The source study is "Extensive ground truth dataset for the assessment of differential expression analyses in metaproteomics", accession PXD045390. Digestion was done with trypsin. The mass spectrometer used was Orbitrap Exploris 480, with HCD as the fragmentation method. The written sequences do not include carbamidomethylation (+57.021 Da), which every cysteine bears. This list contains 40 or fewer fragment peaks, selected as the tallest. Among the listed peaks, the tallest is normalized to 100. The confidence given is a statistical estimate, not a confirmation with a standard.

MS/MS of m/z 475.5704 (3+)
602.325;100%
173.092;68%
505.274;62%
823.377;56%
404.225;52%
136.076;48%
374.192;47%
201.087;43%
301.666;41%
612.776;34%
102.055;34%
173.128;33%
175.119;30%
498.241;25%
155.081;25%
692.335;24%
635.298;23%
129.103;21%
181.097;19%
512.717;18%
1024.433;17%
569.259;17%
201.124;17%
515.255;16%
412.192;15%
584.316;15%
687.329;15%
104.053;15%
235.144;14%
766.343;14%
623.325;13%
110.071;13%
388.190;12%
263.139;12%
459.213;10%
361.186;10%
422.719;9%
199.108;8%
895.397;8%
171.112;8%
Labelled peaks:
102.06 → immonium E
104.05 → immonium M
136.08 → immonium Y
155.08 → internal AT-H2O
171.11 → internal PT-CO
173.09 → internal AT
175.12 → y1
181.10 → internal PT-H2O
199.11 → internal PT
301.67 → y6(2+)
404.23 → y4
412.19 → b6(2+)
505.27 → y5
584.32 → y6-H2O
602.33 → y6
692.34 → b5
823.38 → b6
Leading candidate: YKRDEMPTGATR
Estimated confidence: good
Theoretical neutral mass: 1423.6878 Da
Precursor error: +1.1 ppm
Backbone bonds with an ion: 5 of 11
Measured neutral mass: 1423.689 Da
Residues whose order the peaks leave open: Y1-E5, G9-T11